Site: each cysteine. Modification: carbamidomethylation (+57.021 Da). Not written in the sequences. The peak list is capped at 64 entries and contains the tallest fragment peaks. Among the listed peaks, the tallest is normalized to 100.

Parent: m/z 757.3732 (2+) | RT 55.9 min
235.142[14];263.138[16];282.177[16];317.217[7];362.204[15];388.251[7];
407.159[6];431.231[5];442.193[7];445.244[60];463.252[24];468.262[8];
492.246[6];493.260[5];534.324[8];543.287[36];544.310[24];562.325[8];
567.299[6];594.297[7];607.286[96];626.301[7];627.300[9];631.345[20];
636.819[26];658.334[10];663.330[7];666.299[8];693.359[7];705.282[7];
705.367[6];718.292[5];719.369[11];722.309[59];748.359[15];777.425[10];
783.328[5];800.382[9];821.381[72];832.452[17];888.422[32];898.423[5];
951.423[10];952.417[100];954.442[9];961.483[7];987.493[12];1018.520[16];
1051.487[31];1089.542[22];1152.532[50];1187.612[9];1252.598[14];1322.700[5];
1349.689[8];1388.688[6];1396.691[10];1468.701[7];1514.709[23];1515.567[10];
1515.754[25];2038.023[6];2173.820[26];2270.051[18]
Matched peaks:
  607.286 y_5
  722.309 y_6
  821.381 y_7
  952.417 y_8
  1051.487 y_9
  1152.532 y_10
  626.301 y_11²⁺
  263.138 b_2
  362.204 b_3
  463.252 b_4
  562.325 b_5
  693.359 b_6
  543.287 y_5-CH4SO
  705.282 y_6-NH3
  888.422 y_8-CH4SO
  987.493 y_9-CH4SO
  445.244 b_4-H2O
  544.310 b_5-H2O
  235.142 a_2
  534.324 a_5
  748.359 precursor-H2O²⁺
  431.231 internal-VTVM
Candidate sequences:
1) YVVTVMVDPM[Oxidation]STR [firm]
Elemental formula: C65H108N16O21S2 | Calculated monoisotopic mass: 1512.7316 Da | Error: +0.1 ppm | Explained intensity: 61% | Bond coverage: 7 of 12 | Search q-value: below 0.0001

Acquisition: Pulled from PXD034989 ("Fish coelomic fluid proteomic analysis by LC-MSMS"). Digestion of the proteins employed trypsin. The measurements were made on timsTOF Pro.